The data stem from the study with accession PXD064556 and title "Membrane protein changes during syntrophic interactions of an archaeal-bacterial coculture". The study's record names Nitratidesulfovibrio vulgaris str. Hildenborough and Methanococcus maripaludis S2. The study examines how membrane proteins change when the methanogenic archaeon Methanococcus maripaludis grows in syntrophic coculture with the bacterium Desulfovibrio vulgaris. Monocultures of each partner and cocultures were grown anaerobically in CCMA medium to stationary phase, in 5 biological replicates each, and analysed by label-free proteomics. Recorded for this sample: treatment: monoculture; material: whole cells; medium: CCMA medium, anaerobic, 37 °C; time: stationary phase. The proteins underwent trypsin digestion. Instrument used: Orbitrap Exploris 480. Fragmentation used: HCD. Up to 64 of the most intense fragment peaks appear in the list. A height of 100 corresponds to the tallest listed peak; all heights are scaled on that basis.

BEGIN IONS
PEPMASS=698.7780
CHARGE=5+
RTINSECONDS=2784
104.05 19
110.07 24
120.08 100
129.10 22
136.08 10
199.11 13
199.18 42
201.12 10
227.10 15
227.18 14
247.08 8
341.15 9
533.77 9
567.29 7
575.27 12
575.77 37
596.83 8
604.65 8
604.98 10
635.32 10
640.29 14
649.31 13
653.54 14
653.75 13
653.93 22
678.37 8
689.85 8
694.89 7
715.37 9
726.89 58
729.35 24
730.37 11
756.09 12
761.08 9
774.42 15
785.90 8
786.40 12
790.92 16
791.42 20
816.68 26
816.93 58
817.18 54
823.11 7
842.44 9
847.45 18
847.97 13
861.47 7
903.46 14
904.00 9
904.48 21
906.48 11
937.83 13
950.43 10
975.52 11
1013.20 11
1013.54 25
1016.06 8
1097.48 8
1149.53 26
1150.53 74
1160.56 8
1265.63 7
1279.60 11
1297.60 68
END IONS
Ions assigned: H immonium = 110.07 | Y immonium = 136.08 | a2 = 199.18 | b2 = 227.18 | internal PEN = 341.15 | y10(2+) = 596.83 | y27(5+) = 653.54 | y11(2+) = 678.37 | y12(2+) = 726.89 | y19(3+) = 761.08 | y13(2+) = 790.92 | y13(2+) iso1 = 791.42 | y20(3+) = 823.11 | b14(2+) = 842.44 | y14(2+) = 847.45 | y15(2+) = 904.00 | y25(3+) = 1013.20 | y25(3+) iso1 = 1013.54 | y17(2+) = 1016.06
Possible identities:
1. LIPENLDDLWHLSHIIQPYNAIYAVTERR (0.90)
PTMs: none; Molecular formula: C160H245N43O45; Calculated monoisotopic mass: 3488.8205 Da; Precursor error: +9.5 ppm; Explained intensity: 26%; Bond coverage: 11 of 28; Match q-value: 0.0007; Source protein: Protein pelota homolog (pelA, Q6M133); Protein's organism: Methanococcus maripaludis; Precursor neutral mass: 3488.854 Da